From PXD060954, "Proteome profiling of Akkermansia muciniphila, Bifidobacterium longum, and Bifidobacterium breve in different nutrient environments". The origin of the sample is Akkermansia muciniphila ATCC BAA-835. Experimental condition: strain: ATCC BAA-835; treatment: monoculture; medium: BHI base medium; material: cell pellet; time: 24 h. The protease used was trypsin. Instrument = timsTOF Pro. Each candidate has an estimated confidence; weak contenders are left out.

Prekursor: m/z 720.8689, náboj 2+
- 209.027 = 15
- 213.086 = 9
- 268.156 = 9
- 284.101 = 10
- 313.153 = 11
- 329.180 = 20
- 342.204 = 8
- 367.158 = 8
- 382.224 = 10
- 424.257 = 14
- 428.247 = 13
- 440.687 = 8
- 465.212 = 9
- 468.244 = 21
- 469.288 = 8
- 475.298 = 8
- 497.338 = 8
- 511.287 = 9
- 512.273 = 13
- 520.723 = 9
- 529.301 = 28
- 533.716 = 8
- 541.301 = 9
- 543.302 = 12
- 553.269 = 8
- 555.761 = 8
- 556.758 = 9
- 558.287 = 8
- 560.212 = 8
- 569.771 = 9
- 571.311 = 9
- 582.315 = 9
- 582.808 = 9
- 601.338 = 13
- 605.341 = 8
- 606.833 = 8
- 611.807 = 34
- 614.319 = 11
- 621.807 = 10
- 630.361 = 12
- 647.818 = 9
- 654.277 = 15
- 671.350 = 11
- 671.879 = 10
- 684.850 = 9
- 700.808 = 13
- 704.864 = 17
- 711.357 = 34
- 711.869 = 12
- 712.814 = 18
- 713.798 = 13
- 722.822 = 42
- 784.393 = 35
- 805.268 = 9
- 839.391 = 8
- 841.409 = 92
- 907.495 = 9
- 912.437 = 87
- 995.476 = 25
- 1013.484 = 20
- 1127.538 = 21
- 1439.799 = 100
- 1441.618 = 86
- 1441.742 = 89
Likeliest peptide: SLLNTAGPETFYK
Confidence: firm
Modified residues: none | Elemental formula: C66H101N15O21 | Precursor mass error: -4.4 ppm | Explained intensity: 35% | Taxon: Akkermansia muciniphila | Cleavage: one end was not made by the enzyme
Explained peaks:
m/z 558.287: y4
m/z 784.393: y6
m/z 841.409: y7
m/z 912.437: y8
m/z 1013.484: y9
m/z 1127.538: y10
m/z 428.247: b4
m/z 529.301: b5
m/z 995.476: y9-H2O
m/z 555.761: y10-NH3(2+)
m/z 611.807: y11-H2O(2+)
m/z 511.287: b5-H2O
m/z 512.273: b5-NH3
m/z 582.315: b6-H2O
m/z 711.869: p-H2O(2+)
m/z 329.180: int. LNT